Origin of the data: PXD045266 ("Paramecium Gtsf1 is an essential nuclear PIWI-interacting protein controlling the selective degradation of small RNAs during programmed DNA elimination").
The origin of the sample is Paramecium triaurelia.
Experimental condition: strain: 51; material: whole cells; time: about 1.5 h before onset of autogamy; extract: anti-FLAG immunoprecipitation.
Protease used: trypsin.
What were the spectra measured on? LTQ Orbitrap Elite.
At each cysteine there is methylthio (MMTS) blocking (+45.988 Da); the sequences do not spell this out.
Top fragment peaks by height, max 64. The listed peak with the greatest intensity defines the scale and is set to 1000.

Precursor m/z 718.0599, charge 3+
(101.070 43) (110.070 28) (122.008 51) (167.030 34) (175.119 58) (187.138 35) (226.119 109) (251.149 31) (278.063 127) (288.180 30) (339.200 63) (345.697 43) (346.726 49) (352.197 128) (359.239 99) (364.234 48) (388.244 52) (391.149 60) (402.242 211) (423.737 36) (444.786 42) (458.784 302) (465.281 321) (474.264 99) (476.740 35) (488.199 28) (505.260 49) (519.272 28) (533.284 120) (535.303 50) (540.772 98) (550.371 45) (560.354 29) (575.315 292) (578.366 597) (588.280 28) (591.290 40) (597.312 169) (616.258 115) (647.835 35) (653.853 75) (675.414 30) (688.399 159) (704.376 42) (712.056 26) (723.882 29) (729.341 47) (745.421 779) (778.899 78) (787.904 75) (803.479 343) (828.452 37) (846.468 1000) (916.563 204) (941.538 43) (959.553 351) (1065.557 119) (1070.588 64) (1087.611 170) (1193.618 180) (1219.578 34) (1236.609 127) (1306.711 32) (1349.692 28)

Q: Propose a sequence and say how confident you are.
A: TIHLIPQLCQLTGLTDAIR
Est. probability: 99%

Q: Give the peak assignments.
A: y1 at 175.12, y3 at 359.24, y4 at 474.26, y5 at 575.32, y6 at 688.40, y7 at 745.42, y8 at 846.47, y8^2+ at 423.74, y9 at 959.55, y10 at 1087.61, y11 at 1236.61, y12 at 1349.69, y14^2+ at 787.90, b3 at 352.20, b4 at 465.28, b5 at 578.37, b6 at 675.41, b7 at 803.48, b7^2+ at 402.24, b8 at 916.56, b8^2+ at 458.78, b9 at 1065.56, b9^2+ at 533.28, b10 at 1193.62, b10^2+ at 597.31, b11 at 1306.71, b11^2+ at 653.85, b12^2+ at 704.38, y8-H2O at 828.45, y9-H2O at 941.54, y10-NH3 at 1070.59, y10-H2O^2+ at 535.30, y11-NH3 at 1219.58, y14-H2O^2+ at 778.90, b5-H2O at 560.35, b13-H2O^2+ at 723.88, a5 at 550.37, prec-H2O^3+ at 712.06, int. PQ at 226.12, int. IH at 251.15, int. CQ at 278.06, int. IPQ at 339.20, int. IHL at 364.23, int. QLC at 391.15, int. PQLC at 488.20, int. PQLCQ at 616.26, int. PQLCQL at 729.34, Q immonium at 101.07, H immonium at 110.07